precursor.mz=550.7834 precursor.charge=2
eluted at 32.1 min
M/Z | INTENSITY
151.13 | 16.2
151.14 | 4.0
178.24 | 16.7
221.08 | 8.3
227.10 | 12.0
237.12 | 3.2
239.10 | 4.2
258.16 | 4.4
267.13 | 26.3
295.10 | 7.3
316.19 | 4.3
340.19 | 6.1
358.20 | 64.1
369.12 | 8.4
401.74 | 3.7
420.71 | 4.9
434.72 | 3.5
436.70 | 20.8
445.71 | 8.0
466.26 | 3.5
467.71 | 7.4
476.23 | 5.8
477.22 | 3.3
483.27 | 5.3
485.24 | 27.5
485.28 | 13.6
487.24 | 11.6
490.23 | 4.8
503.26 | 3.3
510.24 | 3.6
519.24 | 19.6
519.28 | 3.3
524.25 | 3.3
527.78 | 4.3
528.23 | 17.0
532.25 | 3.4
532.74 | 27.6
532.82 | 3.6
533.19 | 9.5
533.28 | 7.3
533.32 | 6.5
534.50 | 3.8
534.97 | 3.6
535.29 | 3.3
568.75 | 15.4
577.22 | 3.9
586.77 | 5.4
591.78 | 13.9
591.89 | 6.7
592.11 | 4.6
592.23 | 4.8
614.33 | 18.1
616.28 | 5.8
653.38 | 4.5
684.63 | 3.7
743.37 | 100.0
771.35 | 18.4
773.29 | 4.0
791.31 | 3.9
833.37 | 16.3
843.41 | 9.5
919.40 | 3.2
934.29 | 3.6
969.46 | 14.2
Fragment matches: 358.20 is y3, 487.24 is y4, 616.28 is y5, 843.41 is y7, 258.16 is b2, 485.28 is b4, 614.33 is b5, 743.37 is b6, 420.71 is b7++, 969.46 is b8, 485.24 is b8++, 340.19 is y3-H2O, 476.23 is b8-H2O++, 227.10 is internal EP
Proposed peptide: TRVQEEPEL
Est. probability: 0.99
Molecular formula: C46H77N13O18; Monoisotopic mass: 1099.5510 Da; Precursor error: +1.2 ppm; Matched intensity: 43%; Bonds covered: 6 of 8; Source protein: Peptidyl-prolyl cis-trans isomerase FKBP8 (FKBP8, Q14318); Species: Homo sapiens; Residues the ladder does not order: T1-R2, V3-Q4

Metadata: Source organism: Homo sapiens. Conditions of this sample: material: CD34-enriched hematopoietic progenitor cells from mobilized blood; clinical group: benign (no hematological malignancy); extract: HLA class I peptides (W6/32 immunoaffinity); method: nano-LC-MS/MS, Orbitrap Fusion Lumos, CID, positive. Measurement was carried out with no protease digestion. Fragmentation by CID.